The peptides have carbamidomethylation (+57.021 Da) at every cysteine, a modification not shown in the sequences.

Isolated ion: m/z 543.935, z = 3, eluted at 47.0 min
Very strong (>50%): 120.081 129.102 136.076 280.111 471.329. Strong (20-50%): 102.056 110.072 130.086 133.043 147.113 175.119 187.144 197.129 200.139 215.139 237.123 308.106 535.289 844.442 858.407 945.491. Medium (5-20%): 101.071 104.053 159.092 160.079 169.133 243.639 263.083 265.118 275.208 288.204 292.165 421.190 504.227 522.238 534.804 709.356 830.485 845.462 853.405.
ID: CFITYTDEEPVKK, almost certain, 99%
PTMs: only the fixed ones
Elemental formula: C73H112N16O24S
Calculated mass: 1628.7756 Da
Matched intensity: 66%
Neutral mass: 1628.783 Da
Order not shown by the fragments: C1-F2, D7-E9, P10-V11
Marked peaks: 102.056: imm(E), 120.081: imm(F), 129.102: y1-H2O, 130.086: y1-NH3, 133.043: a1, 136.076: imm(Y), 147.113: y1, 169.133: int. PV-CO, 187.144: int. IT-CO, 197.129: int. PV, 215.139: int. IT, 237.123: int. TY-CO, 265.118: int. TY, 275.208: y2, 280.111: a2, 308.106: b2, 421.190: b3, 471.329: y4, 504.227: b4-H2O, 522.238: b4, 844.442: y7, 945.491: y8

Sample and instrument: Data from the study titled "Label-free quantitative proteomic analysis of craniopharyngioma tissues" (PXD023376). The biological material was derived from Homo sapiens. Conditions of this sample: material: tumor tissue; clinical group: adamantinomatous craniopharyngioma. Digestion enzyme: trypsin. Instrument: Q Exactive Plus; fragmentation: HCD.